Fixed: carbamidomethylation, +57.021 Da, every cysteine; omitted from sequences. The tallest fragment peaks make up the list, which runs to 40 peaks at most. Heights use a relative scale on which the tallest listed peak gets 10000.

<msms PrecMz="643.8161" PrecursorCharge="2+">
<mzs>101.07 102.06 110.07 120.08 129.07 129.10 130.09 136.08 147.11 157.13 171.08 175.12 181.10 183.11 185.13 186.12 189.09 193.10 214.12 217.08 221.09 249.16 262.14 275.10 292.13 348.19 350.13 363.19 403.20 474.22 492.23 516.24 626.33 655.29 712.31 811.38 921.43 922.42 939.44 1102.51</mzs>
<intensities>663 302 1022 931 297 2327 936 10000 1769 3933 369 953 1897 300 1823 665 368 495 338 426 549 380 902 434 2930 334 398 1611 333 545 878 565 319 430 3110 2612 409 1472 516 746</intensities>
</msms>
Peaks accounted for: 136.08 (imm(Y)), 157.13 (a2), 712.31 (y6), 292.13 (int. YQ), 811.38 (y7), 129.10 (y1-H2O), 185.13 (b2), 147.11 (y1), 363.19 (y3), 922.42 (y8-NH3), 130.09 (y1-NH3), 262.14 (y2), 492.23 (y4), 1102.51 (y9), 101.07 (imm(Q)), 221.09 (int. GY), 474.22 (y4-H2O), 939.44 (y8), 193.10 (int. GY-CO), 655.29 (y5), 217.08 (int. TD), 921.43 (y8-H2O), 350.13 (int. GYE), 189.09 (int. TD-CO), 348.19 (b3), 102.06 (imm(E))
Potential peptides:
  ALYQVGYETDK [99%]
Mods: none
Bonds covered: 9 of 10
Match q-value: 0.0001
Protein match: Pcyox1l protein (Pcyox1l, B5DEI0)
Protein positions: 278-288
Precursor neutral mass: 1285.618 Da

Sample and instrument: Sample species: Rattus norvegicus. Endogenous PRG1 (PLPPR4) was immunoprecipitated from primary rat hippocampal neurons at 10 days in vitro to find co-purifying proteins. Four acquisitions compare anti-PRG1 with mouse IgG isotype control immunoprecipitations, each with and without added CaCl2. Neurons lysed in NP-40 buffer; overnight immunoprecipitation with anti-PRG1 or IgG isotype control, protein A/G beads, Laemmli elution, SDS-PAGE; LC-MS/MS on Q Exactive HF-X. Sample conditions: material: primary hippocampal neurons, immunoprecipitate; time: 10 days in vitro. The sample was digested using trypsin. Measured on Q Exactive HF-X. Fragments with a clear isotope pattern were recalculated as singly charged ions.